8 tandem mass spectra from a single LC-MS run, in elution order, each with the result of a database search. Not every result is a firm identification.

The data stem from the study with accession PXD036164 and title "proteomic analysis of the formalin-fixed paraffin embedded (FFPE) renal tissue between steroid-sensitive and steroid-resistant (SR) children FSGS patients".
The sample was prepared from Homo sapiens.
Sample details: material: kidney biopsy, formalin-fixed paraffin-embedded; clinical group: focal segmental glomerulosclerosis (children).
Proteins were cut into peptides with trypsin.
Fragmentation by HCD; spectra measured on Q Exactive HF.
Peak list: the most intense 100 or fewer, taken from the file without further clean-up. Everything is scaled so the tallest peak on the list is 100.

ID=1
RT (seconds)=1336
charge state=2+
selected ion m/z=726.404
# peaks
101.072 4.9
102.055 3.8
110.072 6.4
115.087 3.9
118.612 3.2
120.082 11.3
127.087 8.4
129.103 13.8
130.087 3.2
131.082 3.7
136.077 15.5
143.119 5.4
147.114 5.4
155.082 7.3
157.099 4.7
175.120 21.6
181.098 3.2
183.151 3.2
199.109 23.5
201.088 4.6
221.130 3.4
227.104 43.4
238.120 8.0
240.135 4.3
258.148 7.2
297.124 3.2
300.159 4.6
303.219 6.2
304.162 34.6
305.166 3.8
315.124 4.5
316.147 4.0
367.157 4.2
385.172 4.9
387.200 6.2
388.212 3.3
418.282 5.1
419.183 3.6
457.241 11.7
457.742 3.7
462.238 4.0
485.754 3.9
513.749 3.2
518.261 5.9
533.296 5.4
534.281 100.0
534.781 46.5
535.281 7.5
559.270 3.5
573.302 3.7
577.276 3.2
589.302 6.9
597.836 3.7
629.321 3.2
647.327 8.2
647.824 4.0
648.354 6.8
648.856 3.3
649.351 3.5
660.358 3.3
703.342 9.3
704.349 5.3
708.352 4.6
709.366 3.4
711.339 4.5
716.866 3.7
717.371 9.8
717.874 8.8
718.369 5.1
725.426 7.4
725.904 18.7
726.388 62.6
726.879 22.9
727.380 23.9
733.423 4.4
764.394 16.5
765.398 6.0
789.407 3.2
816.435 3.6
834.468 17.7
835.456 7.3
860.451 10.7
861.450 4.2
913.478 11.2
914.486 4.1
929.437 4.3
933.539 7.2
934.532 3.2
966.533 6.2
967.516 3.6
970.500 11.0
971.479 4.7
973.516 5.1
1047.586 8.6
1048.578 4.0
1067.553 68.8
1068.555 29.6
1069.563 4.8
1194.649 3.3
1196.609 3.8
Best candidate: no peptide assigned

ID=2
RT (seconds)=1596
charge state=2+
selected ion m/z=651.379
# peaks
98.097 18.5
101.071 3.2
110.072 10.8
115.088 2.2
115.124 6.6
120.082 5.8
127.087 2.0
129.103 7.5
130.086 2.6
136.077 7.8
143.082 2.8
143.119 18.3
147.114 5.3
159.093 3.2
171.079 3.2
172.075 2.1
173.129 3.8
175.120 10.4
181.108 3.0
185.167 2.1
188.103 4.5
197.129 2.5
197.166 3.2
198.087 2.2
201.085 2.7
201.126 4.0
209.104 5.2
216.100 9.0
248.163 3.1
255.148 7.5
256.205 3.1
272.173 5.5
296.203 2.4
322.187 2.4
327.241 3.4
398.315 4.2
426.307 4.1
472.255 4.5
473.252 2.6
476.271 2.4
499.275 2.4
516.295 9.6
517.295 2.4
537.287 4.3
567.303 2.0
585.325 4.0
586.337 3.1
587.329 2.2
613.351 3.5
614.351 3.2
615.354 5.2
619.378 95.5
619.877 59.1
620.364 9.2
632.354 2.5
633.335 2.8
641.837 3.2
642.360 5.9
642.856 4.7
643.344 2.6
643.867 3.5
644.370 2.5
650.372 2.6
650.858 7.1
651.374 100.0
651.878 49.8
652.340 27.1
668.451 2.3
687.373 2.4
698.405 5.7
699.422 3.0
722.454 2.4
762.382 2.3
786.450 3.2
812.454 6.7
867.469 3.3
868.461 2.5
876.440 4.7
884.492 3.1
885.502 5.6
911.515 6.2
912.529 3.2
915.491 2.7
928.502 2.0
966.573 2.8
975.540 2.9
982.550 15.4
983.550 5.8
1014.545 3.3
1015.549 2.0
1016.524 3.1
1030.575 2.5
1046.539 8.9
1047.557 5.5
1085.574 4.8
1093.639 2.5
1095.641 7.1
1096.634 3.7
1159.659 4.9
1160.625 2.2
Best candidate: K[Methyl]LAVNM[Oxidation]VPFPR (prob. 90%)
Peak assignments: precursor^2 (651.374), precursor-CH4SO^2 (619.378), precursor-CH4SO^2 isotope (619.877), precursor^2 isotope (651.878), y9-CH4SO (982.550), y1 (175.120), y4 (516.295), y9 (1046.539), y2-NH3 (255.148), a1 (115.124), y8-CH4SO (911.515), precursor-H2O^2 (642.360), F immonium (120.082), y9-CH4SO isotope (983.550), y2 (272.173), y5 (615.354), precursor-H2O^2 isotope (642.856), y7 (876.440), a4 (398.315), b4 (426.307), b3 (327.241), b7 (786.450), b2 (256.205), b9-CH4SO (966.573), b9 (1030.575), b6 (687.373), y4-NH3 (499.275), b7-CH4SO (722.454), y4 isotope (517.295), y6 (762.382)

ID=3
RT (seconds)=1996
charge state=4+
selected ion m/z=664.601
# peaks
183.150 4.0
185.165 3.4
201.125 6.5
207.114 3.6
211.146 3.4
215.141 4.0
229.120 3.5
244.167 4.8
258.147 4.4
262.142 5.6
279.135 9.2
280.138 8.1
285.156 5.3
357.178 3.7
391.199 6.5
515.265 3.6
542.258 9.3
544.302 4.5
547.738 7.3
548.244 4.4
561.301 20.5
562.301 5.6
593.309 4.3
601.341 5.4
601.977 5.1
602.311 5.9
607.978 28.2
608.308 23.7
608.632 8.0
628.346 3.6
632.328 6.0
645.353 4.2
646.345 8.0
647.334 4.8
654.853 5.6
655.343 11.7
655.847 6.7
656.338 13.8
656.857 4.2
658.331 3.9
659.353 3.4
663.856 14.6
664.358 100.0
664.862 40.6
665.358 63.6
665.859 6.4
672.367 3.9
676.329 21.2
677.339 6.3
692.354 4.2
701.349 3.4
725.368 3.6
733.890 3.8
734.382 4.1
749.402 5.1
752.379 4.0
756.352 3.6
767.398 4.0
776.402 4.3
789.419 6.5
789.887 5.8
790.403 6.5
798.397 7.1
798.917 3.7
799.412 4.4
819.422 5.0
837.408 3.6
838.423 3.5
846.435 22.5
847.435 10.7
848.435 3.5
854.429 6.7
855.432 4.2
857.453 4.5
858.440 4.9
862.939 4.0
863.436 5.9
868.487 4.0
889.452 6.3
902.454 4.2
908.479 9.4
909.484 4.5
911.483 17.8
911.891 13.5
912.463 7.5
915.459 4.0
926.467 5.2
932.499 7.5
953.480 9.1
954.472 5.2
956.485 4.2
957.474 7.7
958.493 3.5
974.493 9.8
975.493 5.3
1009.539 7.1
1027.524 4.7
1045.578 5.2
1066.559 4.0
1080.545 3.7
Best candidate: LDQGGAPLAGTNK[Methyl]ETTIQGLDGLSER (prob. 25%) or LDQGGAPLAGTNKE[Methyl]TTIQGLDGLSER (prob. 10%)
The fragments leave the site open.
Peak assignments under the best match: y8 (846.435), y6 (676.329), y5 (561.301), y8 isotope (847.435), y9 (974.493), y17-NH3^2 (908.479), b6 (542.258), y9-NH3 (957.474), y7 (789.419), a2 (201.125), y3 (391.199), b10-NH3 (863.436), y5 isotope (562.301), y9 isotope (975.493), y10^2 (544.302), GLS internal (258.147), b16-NH3^2 (776.402), y12^2 (645.353), y9-H2O (956.485), b15^2 (734.382), b3 (357.178), b15-H2O^2 (725.368), b2 (229.120), y8 2nd isotope (848.435), y13-NH3^2 (701.349)

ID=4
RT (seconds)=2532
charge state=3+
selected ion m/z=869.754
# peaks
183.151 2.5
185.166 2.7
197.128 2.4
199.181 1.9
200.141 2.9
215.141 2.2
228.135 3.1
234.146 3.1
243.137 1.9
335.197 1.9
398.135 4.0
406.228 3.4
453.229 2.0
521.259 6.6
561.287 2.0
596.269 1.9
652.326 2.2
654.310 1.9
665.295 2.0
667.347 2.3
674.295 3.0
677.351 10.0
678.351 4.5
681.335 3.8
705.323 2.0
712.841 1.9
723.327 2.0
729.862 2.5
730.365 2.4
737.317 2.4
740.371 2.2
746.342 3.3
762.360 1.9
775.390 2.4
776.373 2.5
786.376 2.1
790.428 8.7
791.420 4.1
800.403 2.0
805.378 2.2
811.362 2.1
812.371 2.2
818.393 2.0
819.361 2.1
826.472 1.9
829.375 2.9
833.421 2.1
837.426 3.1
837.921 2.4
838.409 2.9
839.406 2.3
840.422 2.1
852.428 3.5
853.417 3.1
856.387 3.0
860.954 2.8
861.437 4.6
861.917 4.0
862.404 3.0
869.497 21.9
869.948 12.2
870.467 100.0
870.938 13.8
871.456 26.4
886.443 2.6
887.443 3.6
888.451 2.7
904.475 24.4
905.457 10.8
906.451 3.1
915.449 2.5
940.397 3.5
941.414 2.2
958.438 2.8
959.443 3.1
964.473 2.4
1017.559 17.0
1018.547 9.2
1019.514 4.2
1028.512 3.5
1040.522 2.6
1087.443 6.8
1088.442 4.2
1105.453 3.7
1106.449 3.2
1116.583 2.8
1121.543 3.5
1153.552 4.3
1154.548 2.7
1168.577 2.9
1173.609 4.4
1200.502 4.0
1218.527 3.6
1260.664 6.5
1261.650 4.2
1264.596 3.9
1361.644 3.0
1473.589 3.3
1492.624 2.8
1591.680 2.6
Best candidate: EGNDLYHEM[Oxidation]IESGVINLK[Formyl]DATSK (prob. 40%)
Peak assignments: y8 (904.475), y9 (1017.559), y6 (677.351), y7 (790.428), y5 (521.259), y12 (1260.664), y6 isotope (678.351), b10-H2O (1200.502), b4-H2O (398.135), b10 (1218.527), y8-NH3 (887.443), b8-H2O (940.397), y4 (406.228), b13-H2O (1473.589), y2 (234.146), y8-NH3 isotope (888.451), b13-H2O^2 (737.317), y3 (335.197)

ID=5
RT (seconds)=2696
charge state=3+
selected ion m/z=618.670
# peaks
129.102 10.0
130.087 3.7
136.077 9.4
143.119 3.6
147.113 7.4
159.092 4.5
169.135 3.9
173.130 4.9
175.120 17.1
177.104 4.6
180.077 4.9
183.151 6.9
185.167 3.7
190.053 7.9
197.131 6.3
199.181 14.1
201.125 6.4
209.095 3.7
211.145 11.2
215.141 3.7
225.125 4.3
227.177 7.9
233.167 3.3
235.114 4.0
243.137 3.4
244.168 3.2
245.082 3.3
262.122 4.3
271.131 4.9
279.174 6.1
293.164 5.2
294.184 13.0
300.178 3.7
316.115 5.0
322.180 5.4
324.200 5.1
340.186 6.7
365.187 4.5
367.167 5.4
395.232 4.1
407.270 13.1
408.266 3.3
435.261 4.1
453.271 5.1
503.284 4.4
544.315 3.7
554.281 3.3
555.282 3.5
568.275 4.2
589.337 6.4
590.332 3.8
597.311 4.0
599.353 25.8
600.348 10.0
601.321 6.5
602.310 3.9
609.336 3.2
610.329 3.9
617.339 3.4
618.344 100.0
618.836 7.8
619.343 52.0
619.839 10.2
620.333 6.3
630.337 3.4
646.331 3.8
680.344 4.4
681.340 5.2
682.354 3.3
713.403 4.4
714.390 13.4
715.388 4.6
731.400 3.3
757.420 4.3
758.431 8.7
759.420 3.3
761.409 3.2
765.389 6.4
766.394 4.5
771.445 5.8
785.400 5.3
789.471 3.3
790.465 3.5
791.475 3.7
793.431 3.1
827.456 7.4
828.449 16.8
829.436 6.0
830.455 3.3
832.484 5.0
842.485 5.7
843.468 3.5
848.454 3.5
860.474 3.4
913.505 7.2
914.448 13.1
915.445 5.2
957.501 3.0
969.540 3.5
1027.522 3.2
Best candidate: GHYTIGK[Formyl]EIIDPVLDR (prob. 90%)
Peak assignments: y5 (599.353), y1 (175.120), y6 (714.390), b8 (914.448), Y immonium (136.077), y7 (827.456), b7 (785.400), b8 isotope (915.445), y6 isotope (715.388), y5^2 (300.178), y4-NH3^2 (243.137), y14^2 (830.455), b5-H2O (554.281), b9 (1027.522)

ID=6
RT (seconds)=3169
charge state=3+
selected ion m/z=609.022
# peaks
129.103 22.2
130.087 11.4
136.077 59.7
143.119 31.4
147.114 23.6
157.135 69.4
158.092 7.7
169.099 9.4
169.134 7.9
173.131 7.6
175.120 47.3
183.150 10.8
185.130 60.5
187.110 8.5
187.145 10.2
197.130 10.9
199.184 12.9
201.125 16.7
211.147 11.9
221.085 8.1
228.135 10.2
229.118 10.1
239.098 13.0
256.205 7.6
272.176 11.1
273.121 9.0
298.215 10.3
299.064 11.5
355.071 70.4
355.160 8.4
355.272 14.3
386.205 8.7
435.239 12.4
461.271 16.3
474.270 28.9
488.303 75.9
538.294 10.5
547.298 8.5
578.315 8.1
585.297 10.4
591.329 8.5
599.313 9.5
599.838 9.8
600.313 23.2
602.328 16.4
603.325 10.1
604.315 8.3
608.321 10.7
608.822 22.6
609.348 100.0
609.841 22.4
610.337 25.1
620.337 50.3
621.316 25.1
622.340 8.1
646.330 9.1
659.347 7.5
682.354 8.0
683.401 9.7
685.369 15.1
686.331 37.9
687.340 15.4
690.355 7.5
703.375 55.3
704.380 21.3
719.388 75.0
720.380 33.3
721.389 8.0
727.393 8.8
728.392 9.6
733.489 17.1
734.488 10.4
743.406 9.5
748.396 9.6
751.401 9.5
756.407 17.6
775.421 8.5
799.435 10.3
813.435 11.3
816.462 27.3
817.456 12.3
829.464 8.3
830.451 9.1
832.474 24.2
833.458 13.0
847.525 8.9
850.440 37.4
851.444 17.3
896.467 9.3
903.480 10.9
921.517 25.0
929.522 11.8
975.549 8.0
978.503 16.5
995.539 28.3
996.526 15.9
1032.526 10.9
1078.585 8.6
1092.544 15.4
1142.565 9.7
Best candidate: LK[Methyl]VPPAINQFTQALDR (prob. 85%)
Peak assignments: b9^2 (488.303), y6 (703.375), y1 (175.120), y7 (850.440), y4 (474.270), y6 isotope (704.380), y7 isotope (851.444), b7 (733.489), y8 (978.503), y5 (602.328), y9 (1092.544), y6-H2O (685.369), b3 (355.272), y5-NH3 (585.297), b7 isotope (734.488), y2-NH3 (273.121), y3-NH3 (386.205), b3-H2O^2 (169.134), y1-NH3 (158.092), b2 (256.205)

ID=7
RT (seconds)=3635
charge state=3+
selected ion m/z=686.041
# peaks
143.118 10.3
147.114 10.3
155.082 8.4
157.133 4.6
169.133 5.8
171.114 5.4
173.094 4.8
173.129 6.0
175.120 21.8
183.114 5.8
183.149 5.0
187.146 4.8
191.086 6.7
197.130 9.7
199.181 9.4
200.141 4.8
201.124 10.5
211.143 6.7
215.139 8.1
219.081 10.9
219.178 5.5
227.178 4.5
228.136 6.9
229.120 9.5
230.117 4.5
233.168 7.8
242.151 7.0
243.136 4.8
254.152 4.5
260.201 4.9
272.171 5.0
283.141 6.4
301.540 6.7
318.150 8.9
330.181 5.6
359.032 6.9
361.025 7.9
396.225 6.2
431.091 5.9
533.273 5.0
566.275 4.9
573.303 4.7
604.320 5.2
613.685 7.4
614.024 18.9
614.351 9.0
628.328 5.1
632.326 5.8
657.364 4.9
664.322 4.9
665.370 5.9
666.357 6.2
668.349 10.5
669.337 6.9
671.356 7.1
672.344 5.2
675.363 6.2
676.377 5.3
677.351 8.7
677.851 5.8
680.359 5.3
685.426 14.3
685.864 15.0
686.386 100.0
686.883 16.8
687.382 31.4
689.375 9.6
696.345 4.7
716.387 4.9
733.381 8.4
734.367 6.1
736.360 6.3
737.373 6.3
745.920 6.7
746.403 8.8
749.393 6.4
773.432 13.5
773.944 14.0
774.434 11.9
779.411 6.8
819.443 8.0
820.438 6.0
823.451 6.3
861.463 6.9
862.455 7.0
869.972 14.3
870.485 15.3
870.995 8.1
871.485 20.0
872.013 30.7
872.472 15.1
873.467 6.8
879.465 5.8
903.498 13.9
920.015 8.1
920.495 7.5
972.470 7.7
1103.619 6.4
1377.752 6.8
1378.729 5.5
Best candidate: M[Oxidation]AVTFIGNSTAIQELFK[Methyl]R (prob. 20%) or M[Oxidation]AVTFIGNSTAIQE[Methyl]LFKR (prob. 5%)
The fragments leave the site open.
Peak assignments under the best match: y1 (175.120), y15^2 (869.972), b2 (219.081), y12^2 (689.375), b3 (318.150), b2-CH4SO (155.082), y14^2 (819.443), y15-NH3^2 (861.463), y12 (1377.752), y13^2 (745.920), a2 (191.086), b7 (736.360), precursor-NH3^3 (680.359), b5 (566.275), b3-CH4SO (254.152)

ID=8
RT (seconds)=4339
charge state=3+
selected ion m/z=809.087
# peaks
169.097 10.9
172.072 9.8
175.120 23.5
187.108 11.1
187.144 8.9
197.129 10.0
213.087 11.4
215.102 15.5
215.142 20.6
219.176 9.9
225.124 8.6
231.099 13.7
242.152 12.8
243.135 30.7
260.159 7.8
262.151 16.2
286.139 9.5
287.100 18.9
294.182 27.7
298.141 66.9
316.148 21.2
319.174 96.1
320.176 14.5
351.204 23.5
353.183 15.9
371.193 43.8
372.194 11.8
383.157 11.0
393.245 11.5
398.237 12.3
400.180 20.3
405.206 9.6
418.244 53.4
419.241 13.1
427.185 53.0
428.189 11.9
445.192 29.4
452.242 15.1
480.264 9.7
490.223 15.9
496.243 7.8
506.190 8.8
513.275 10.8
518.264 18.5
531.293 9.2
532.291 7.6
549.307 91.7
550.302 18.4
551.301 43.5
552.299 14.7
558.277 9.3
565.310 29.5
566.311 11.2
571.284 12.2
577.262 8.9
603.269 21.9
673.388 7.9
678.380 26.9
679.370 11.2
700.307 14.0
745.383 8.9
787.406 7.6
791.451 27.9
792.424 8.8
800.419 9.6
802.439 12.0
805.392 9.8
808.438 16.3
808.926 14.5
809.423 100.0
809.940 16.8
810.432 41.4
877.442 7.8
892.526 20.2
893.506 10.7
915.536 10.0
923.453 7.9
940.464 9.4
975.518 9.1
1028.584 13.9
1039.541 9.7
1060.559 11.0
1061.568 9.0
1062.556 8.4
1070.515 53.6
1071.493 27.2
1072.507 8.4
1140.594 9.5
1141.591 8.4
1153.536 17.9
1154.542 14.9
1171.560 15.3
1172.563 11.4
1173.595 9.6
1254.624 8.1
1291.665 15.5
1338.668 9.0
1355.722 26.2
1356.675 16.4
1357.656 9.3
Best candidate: [Formyl]-SVTELNGDIITNTM[Oxidation]TLGDIVFK (prob. 90%)
Peak assignments: b3-H2O (298.141), b10 (1070.515), b4-H2O (427.185), b4 (445.192), y7 (791.451), y2 (294.182), y6 (678.380), b3 (316.148), LNGD internal (400.180), y8 (892.526), NGD internal (287.100), b2 (215.102), b11 (1171.560), b4-H2O isotope (428.189), y3 (393.245), b11 isotope (1172.563), a2 (187.108), y3^2 (197.129), y9 (1039.541), GDI internal (286.139), y10 (1140.594), b5 (558.277), y12-NH3 (1338.668), y10 isotope (1141.591), y11 (1254.624), y16^2 (877.442)